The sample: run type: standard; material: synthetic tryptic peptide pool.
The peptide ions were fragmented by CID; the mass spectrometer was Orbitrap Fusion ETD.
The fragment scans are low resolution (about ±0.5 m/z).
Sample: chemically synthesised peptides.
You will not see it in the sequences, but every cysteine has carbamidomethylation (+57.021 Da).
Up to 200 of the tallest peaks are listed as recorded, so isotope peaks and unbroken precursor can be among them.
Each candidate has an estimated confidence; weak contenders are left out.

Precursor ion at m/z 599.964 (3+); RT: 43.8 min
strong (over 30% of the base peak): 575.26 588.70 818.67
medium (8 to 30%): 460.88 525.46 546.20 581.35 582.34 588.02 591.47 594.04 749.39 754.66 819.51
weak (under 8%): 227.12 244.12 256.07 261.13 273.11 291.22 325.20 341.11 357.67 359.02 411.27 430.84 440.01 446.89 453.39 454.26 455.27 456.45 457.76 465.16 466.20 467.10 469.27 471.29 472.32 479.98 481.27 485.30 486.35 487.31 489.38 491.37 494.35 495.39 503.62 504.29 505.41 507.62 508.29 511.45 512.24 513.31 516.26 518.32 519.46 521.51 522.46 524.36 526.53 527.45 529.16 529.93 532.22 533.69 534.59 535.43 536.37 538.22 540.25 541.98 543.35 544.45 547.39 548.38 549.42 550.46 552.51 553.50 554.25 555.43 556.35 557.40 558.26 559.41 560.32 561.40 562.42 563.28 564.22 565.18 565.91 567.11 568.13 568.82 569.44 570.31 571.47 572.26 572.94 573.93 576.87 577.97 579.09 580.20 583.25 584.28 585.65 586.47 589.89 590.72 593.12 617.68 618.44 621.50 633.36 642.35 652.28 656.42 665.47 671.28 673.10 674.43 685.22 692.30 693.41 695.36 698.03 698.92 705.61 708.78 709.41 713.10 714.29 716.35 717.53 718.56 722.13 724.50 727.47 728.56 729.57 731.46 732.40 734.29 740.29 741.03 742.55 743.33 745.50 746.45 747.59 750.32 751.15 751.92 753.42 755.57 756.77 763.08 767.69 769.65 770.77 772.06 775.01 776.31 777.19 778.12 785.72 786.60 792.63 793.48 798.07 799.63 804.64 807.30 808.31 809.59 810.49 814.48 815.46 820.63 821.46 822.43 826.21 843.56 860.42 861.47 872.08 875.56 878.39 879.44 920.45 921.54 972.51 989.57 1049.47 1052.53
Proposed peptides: {"DLAHLAAEVEGKCLQSG": "99%"}
Monoisotopic mass: 1796.8727 Da
Bond coverage: 8 of 16
Peptide ends: one end was not made by the enzyme
Peak identities:
291.22 → y3+
460.88 → b9++
525.46 → b10++
546.20 → y5-H2O+ or b15+++
550.46 → b5+
564.22 → y5+
565.18 → y5+ iso1
575.26 → b16+++
594.04 → precursor-H2O+++
749.39 → y7+
750.32 → y7+ iso1
754.66 → b14++
818.67 → b15++
821.46 → b8+
822.43 → b8+ iso1
878.39 → y8+
879.44 → y8+ iso1
920.45 → b9+
921.54 → b9+ iso1